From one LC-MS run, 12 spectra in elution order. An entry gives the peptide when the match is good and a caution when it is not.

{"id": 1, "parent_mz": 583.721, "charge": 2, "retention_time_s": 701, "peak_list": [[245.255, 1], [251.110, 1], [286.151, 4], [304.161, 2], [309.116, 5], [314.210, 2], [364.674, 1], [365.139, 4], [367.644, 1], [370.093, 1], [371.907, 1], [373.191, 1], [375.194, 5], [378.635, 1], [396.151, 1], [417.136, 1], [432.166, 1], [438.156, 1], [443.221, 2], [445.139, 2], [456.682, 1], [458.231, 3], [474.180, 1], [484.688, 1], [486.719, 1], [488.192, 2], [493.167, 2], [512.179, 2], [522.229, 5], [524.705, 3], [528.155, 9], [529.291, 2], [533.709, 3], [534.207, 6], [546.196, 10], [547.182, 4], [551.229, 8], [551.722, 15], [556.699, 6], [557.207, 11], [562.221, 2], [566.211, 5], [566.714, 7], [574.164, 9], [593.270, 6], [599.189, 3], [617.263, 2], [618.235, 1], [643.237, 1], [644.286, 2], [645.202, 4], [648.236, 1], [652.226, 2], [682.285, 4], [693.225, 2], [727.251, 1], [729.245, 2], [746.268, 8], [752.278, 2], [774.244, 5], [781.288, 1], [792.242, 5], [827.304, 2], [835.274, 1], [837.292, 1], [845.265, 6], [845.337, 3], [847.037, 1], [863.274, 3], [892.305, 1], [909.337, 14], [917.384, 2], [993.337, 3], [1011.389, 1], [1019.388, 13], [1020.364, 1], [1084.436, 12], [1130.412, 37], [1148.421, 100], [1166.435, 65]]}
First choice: EQYEAM(+15.99)AER, carrying an aluminium ion in place of three protons (+23.958 Da) at an undetermined site
Confidence: high
Labelled peaks: 1166.435 (p) | 551.722 (p-CH4SO^2+) | 909.337 (y7) | 1019.388 (y8-H2O) | 574.164 (b4) | 746.268 (y6) | 593.270 (y5) | 845.265 (b7-H2O) | 522.229 (y4) | 375.194 (y3) | 792.242 (b6) | 774.244 (b6-H2O) | 645.202 (b5) | 286.151 (y2-H2O) | 458.231 (y4-CH4SO) | 863.274 (b7) | 729.245 (y6-NH3) | 304.161 (y2) | 892.305 (y7-NH3) | 1020.364 (y8-NH3)

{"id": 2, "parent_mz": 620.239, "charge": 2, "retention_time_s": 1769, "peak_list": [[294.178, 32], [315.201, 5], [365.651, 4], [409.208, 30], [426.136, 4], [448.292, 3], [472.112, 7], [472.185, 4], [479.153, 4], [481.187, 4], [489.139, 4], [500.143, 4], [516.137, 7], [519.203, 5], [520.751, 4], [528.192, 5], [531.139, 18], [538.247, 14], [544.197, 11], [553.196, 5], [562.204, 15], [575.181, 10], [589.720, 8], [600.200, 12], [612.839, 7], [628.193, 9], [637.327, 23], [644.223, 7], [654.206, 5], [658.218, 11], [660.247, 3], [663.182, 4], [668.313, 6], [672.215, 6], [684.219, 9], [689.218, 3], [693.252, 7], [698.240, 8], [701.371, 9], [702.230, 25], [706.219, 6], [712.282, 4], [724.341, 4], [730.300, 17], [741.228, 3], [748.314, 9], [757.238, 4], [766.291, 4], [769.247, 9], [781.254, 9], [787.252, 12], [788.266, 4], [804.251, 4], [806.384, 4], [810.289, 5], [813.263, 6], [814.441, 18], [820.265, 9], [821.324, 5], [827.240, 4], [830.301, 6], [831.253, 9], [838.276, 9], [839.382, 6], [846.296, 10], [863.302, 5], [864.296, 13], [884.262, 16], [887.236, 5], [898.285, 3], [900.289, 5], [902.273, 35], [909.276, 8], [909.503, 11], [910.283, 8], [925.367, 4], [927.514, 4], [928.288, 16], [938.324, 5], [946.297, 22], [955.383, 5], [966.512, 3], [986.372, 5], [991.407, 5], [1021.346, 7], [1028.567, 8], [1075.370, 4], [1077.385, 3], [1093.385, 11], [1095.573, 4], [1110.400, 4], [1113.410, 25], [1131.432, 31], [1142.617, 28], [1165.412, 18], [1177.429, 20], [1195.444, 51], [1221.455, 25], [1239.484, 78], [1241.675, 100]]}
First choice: TM(+15.99)QDSVEDFK with an aluminium ion in place of three protons (+23.958 Da) (unlocalised)
Confidence: high
Labelled peaks: 294.178 (y2) | 409.208 (y3) | 702.230 (b6) | 637.327 (y5) | 946.297 (b8) | 928.288 (b8-H2O) | 538.247 (y4) | 1093.385 (b9) | 846.296 (y7-NH3) | 684.219 (b6-H2O) | 516.137 (b4) | 813.263 (b7-H2O) | 991.407 (y8) | 1075.370 (b9-H2O) | 724.341 (y6)

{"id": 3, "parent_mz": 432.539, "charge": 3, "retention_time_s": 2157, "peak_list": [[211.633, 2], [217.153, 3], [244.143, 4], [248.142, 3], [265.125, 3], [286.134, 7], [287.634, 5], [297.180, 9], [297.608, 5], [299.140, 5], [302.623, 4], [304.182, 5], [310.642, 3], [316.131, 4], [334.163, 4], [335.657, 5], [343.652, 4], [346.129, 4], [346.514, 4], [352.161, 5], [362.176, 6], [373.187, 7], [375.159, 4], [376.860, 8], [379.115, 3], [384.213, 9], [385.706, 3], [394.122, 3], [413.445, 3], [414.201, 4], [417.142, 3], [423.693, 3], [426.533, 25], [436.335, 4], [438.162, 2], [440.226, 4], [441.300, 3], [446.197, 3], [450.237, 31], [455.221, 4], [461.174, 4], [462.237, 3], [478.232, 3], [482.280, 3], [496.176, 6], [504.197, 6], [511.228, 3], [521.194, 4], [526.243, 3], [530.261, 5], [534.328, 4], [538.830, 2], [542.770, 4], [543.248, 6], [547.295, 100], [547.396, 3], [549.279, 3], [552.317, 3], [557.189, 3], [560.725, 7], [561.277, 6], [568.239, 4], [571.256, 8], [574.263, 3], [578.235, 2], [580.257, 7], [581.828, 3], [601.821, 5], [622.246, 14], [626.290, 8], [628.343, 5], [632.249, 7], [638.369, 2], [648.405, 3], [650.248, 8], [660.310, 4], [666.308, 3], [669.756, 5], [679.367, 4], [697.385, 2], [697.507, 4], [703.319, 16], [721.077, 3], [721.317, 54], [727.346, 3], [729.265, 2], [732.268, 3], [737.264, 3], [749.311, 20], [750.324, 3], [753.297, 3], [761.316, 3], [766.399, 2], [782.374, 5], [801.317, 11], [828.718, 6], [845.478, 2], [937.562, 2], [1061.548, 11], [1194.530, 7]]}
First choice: not identified

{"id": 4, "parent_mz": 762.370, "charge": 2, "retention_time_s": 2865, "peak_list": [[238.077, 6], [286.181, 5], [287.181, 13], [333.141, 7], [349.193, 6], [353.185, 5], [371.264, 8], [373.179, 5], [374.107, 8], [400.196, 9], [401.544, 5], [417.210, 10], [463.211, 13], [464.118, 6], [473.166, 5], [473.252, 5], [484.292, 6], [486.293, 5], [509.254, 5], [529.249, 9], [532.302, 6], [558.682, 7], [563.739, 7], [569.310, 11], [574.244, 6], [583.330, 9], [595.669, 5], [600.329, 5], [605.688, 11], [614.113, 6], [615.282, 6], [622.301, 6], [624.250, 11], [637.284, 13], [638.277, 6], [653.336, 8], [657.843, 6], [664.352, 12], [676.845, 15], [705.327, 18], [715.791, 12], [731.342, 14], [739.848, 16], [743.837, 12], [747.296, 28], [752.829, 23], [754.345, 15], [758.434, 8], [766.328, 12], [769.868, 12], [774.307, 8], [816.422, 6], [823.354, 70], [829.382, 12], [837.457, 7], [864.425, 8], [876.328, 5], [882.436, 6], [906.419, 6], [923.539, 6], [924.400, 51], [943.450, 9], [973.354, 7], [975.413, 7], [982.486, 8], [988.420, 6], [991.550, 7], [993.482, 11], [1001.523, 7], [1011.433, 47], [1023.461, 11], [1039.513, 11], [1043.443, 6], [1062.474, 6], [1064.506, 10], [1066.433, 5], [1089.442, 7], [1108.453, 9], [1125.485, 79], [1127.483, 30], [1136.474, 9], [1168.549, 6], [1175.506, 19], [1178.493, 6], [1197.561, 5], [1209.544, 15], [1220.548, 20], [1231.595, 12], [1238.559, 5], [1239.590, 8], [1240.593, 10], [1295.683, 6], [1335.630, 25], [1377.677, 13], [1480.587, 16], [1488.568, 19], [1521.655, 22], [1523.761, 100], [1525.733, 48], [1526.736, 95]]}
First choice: TALINSTGEEVAM(+31.99)R
Confidence: very low
Labelled peaks: 1125.485 (y10) | 823.354 (y7) | 924.400 (y8) | 1011.433 (y9) | 1220.548 (y11-H2O) | 766.328 (y6) | 1108.453 (y10-NH3) | 1238.559 (y11) | 600.329 (b6)

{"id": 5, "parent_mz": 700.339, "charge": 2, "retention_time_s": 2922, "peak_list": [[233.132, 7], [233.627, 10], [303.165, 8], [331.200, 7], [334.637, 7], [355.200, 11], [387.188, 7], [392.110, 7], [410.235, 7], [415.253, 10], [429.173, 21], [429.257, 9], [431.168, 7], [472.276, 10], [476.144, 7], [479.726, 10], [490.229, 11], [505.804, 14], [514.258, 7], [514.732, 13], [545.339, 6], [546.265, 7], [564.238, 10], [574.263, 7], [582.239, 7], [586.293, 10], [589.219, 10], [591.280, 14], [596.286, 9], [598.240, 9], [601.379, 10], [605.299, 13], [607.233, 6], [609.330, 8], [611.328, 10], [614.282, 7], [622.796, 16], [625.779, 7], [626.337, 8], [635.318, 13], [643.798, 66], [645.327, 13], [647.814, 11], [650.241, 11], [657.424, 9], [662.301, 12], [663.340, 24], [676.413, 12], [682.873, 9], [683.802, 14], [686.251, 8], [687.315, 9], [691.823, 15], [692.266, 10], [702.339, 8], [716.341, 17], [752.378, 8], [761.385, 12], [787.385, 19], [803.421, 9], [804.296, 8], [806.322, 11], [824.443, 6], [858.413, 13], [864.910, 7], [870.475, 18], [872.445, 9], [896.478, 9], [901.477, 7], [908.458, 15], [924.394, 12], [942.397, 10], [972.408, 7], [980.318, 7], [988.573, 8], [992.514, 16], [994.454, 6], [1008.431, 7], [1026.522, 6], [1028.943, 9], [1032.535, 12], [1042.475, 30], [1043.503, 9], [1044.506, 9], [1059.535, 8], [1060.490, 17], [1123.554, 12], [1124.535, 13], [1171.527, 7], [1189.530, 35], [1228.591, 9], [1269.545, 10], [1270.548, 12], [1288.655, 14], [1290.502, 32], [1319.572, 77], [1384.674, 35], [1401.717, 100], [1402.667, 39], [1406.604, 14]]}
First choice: LPEW(+15.99)AADEPVEK
Confidence: moderate
Labelled peaks: 643.798 (y11^2+) | 1189.530 (y10) | 1042.475 (y9-H2O) | 787.385 (y7) | 716.341 (y6) | 1060.490 (y9) | 691.823 (p-NH3^2+) | 858.413 (y8) | 1124.535 (b10) | 1270.548 (y11-NH3 iso1) | 1269.545 (y11-NH3) | 472.276 (y4) | 1171.527 (y10-H2O)

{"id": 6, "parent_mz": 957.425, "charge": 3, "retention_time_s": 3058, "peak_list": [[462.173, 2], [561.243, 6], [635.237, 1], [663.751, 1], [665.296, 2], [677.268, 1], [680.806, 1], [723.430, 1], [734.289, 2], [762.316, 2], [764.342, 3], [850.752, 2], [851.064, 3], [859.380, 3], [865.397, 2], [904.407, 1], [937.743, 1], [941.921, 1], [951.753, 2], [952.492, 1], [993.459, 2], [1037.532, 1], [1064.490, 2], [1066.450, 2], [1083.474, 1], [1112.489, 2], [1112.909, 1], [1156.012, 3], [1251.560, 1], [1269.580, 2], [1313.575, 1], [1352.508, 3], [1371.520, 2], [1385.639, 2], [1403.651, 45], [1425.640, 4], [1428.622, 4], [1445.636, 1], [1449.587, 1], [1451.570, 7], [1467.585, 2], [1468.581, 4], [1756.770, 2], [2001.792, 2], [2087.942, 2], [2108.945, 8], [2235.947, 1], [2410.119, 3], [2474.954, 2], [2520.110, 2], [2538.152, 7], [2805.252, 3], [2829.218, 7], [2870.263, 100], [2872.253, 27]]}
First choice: WM(+15.99)QVSNPEAGETVPGGQAQTGASTESGR with a sodium ion in place of a proton (+21.982 Da); the site is not settled
Confidence: very low
Other candidates: W(+15.99)MQVSNPEAGETVPGGQAQTGASTESGR with a sodium ion in place of a proton (+21.982 Da); the site is not settled - very low
Positional isomers that this scan does not fully resolve.
Labelled peaks (first sequence): 1403.651 (y15) | 2108.945 (y22) | 561.243 (b4) | 859.380 (b7) | 764.342 (y8) | 951.753 (p-NH3^3+) | 993.459 (y10) | 1385.639 (y15-H2O) | 762.316 (b6) | 1467.585 (b13) | 865.397 (y9) | 1064.490 (y11) | 2520.110 (y26-NH3) | 462.173 (b3) | 941.921 (y20^2+) | 1449.587 (b13-H2O)

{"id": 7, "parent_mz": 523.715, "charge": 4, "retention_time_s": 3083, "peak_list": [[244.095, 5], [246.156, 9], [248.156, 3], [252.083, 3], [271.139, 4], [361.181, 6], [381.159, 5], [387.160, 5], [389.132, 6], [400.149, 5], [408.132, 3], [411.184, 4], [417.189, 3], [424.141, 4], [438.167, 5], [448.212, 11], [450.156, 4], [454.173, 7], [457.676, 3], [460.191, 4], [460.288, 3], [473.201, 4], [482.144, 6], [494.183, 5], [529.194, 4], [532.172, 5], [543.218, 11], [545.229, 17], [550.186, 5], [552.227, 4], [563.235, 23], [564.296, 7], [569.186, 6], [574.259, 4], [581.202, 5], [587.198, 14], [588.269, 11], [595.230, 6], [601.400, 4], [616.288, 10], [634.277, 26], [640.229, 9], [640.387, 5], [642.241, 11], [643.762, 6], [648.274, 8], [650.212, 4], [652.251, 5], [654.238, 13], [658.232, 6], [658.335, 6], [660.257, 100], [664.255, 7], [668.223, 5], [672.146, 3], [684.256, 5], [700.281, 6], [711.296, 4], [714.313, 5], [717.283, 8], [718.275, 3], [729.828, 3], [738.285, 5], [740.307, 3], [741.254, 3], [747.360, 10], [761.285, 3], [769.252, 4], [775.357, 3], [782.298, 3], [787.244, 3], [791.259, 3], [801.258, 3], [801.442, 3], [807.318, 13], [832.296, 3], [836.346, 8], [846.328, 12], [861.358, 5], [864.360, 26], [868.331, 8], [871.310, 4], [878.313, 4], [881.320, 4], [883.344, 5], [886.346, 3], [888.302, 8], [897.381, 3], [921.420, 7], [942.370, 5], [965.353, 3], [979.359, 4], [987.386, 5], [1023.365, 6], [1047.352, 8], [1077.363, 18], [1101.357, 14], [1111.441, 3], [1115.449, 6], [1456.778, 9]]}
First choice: not identified

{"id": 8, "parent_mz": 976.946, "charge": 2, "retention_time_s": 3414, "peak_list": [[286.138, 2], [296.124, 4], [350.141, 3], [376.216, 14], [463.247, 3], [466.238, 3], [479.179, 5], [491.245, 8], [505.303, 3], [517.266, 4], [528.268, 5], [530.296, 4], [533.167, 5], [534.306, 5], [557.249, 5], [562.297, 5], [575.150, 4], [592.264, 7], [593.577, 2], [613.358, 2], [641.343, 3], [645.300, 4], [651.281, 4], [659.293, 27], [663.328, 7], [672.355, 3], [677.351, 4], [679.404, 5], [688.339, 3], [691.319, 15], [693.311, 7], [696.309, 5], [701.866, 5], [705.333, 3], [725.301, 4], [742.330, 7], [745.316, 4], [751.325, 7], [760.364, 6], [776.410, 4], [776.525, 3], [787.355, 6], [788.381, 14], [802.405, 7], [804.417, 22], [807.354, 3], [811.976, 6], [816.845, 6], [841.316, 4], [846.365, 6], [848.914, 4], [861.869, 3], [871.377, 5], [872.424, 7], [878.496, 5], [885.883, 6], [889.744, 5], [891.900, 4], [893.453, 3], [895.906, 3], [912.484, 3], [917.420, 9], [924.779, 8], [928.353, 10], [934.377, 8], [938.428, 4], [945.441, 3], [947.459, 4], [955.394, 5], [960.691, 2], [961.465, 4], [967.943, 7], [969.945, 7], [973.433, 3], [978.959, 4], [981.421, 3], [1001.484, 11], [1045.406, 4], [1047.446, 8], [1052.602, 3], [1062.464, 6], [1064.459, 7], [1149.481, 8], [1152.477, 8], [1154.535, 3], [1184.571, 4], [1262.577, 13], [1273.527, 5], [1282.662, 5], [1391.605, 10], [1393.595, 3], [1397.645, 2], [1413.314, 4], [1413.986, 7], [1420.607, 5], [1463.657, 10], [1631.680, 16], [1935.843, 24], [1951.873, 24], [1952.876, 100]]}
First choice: VLYDAELSQM(+15.99)QTHVSDT
Confidence: very high
Labelled peaks: 1952.876 (p) | 659.293 (y6) | 804.417 (b7) | 691.319 (b6) | 376.216 (b3) | 1262.577 (y11) | 1001.484 (b9-H2O) | 1391.605 (y12) | 917.420 (b16^2+) | 491.245 (b4) | 1149.481 (y10) | 934.377 (y8) | 663.328 (a6) | 967.943 (p-H2O^2+) | 1062.464 (y9) | 787.355 (y7) | 696.309 (y12^2+) | 479.179 (int. YDAE) | 562.297 (b5) | 1045.406 (y9-NH3) | 466.238 (int. QTHV) | 861.869 (y15-H2O^2+)

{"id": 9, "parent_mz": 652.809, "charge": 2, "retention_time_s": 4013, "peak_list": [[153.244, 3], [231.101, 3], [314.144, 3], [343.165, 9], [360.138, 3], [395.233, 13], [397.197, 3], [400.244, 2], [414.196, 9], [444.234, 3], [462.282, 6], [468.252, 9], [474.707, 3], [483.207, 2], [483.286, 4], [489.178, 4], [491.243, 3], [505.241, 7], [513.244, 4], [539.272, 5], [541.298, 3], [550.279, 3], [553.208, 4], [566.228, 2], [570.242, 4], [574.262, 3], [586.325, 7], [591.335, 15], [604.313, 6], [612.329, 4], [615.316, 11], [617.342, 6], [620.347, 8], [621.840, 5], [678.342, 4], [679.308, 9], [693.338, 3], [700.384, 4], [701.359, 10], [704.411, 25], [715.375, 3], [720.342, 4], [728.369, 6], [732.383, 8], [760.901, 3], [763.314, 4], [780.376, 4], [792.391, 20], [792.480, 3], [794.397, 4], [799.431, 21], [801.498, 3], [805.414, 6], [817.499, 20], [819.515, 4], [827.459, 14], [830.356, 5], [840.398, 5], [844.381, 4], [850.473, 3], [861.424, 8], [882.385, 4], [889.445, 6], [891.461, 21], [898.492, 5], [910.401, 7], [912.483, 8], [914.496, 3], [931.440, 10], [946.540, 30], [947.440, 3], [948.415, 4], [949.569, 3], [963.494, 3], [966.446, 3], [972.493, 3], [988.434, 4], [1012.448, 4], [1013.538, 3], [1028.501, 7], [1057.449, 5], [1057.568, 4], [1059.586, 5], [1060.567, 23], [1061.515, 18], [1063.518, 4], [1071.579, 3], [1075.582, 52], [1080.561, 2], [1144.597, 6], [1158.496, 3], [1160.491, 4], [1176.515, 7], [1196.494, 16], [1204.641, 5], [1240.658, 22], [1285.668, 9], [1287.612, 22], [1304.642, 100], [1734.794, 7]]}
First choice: KDAEEW(+3.99)FFTK
Confidence: low
Labelled peaks: 1061.515 (y8) | 395.233 (y3) | 861.424 (y6) | 732.383 (y5) | 910.401 (b7) | 1176.515 (y9) | 1057.449 (b8) | 844.381 (y6-NH3) | 763.314 (b6) | 1158.496 (b9)

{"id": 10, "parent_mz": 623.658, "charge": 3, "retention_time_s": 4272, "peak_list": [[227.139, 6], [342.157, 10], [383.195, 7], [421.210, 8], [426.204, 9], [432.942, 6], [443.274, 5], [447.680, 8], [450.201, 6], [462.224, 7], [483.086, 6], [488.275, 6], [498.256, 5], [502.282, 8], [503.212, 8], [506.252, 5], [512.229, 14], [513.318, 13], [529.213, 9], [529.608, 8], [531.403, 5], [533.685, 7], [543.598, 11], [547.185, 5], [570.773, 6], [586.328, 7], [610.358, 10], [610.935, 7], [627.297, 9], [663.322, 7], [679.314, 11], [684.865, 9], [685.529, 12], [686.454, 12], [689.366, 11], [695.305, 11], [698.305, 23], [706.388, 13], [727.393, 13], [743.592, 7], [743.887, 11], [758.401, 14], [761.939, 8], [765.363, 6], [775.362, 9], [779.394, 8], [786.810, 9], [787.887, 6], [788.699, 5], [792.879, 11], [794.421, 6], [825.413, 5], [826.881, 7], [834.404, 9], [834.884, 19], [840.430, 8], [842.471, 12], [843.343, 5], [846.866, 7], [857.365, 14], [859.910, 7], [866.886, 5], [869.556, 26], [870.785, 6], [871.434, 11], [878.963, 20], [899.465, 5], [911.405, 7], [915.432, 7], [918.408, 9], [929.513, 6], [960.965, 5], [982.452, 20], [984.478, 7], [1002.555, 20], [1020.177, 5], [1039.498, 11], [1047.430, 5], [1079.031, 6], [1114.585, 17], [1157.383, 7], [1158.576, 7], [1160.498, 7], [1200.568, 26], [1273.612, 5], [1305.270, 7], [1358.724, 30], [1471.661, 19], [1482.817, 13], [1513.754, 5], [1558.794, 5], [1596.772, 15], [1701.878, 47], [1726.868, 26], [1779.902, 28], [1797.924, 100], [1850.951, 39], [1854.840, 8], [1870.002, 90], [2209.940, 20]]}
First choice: not identified

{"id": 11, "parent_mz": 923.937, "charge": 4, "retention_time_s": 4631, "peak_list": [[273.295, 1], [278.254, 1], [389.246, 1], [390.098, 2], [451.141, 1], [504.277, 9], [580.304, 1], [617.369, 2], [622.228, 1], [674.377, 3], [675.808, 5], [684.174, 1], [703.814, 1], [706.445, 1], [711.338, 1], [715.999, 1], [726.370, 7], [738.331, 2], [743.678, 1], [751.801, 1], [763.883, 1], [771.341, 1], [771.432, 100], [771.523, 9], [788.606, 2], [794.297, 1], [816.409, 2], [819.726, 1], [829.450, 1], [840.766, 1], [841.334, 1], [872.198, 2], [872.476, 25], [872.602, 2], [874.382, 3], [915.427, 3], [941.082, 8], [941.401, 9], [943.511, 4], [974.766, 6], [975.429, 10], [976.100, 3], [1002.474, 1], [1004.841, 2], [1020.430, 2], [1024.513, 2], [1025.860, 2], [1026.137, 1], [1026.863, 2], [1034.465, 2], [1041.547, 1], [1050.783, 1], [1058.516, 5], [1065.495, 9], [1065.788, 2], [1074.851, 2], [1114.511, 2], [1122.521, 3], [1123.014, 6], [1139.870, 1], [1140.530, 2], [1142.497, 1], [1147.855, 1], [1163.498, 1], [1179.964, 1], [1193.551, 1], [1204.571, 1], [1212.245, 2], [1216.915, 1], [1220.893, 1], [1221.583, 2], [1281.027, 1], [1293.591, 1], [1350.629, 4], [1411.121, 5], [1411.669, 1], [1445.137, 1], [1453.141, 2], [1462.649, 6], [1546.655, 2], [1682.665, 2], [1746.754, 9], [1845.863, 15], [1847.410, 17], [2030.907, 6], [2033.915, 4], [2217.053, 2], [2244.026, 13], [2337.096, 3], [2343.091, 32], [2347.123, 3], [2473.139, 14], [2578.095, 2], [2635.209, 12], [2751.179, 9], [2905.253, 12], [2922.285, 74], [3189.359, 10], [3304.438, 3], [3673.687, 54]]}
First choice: KNHEEEM(+15.99)KEFSNQVVGQVNVEM(+31.99)DATPGIDLTR
Confidence: high
Other candidates: KNH(+15.99)EEEMKEFSNQVVGQVNVEM(+31.99)DATPGIDLTR - very low
Positional isomers that this scan does not fully resolve.
Labelled peaks (first sequence): 771.432 (y7) | 2922.285 (b25) | 2343.091 (b20) | 872.476 (y8) | 1845.863 (b15) | 2244.026 (b19) | 2905.253 (b25-NH3) | 2635.209 (b22) | 504.277 (y4) | 1746.754 (b14) | 1065.495 (b18^2+) | 941.082 (b24^3+) | 1123.014 (b19^2+ iso1) | 974.766 (b25^3+) | 2030.907 (b17) | 1411.121 (b24^2+) | 675.808 (y12^2+) | 943.511 (y9) | 1350.629 (y12) | 674.377 (y6) | 3304.438 (b29) | 1122.521 (b19^2+) | 915.427 (y17-H2O^2+) | 1221.583 (y11) | 617.369 (y5) | 1453.141 (b25-NH3^2+) | 1026.137 (b27^3+) | 389.246 (y3) | 751.801 (b12-NH3^2+) | 1139.870 (b30^3+) | 1204.571 (y11-NH3)

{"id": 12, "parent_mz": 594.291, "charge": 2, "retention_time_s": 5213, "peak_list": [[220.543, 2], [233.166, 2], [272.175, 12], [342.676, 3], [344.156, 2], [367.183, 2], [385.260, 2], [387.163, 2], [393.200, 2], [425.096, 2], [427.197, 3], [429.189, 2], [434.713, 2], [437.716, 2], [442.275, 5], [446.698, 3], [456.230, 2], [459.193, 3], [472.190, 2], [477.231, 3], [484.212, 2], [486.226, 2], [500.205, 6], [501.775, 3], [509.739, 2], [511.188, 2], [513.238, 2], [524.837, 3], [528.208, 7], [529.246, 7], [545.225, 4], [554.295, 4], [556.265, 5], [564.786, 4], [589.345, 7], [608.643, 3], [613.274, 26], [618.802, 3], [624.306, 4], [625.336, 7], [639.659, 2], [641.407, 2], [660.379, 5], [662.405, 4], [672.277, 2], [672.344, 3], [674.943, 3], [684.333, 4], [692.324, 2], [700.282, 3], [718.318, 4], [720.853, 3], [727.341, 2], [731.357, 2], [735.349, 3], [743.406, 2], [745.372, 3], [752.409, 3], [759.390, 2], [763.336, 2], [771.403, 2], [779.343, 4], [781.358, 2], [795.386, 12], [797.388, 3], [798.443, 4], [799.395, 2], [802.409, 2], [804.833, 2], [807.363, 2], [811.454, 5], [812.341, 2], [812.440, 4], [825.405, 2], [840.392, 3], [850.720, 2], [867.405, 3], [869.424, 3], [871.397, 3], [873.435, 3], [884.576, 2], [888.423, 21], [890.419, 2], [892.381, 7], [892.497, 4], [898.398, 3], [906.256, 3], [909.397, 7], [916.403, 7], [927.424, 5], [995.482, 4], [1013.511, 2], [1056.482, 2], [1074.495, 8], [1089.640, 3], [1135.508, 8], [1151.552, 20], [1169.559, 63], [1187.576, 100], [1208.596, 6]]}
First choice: LFDQAFGLPR + an aluminium ion in place of three protons (+23.958 Da) (site open)
Confidence: low
Labelled peaks: 1187.576 (p) | 888.423 (a8) | 272.175 (y2) | 1074.495 (y9) | 529.246 (y9-NH3^2+) | 589.345 (y5) | 528.208 (b4) | 916.403 (b8) | 500.205 (a4) | 927.424 (y8) | 660.379 (y6) | 442.275 (y4) | 898.398 (b8-H2O) | 385.260 (y3) | 1056.482 (y9-H2O) | 771.403 (y7-NH3) | 233.166 (a2)

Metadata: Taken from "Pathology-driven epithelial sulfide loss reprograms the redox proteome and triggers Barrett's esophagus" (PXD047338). Taxonomy: Homo sapiens. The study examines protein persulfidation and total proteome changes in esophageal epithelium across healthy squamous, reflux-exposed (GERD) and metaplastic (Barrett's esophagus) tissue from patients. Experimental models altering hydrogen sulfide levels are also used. Sample conditions: material: esophageal biopsy. Proteins were proteolysed with trypsin. Source instrument: timsTOF Pro 2.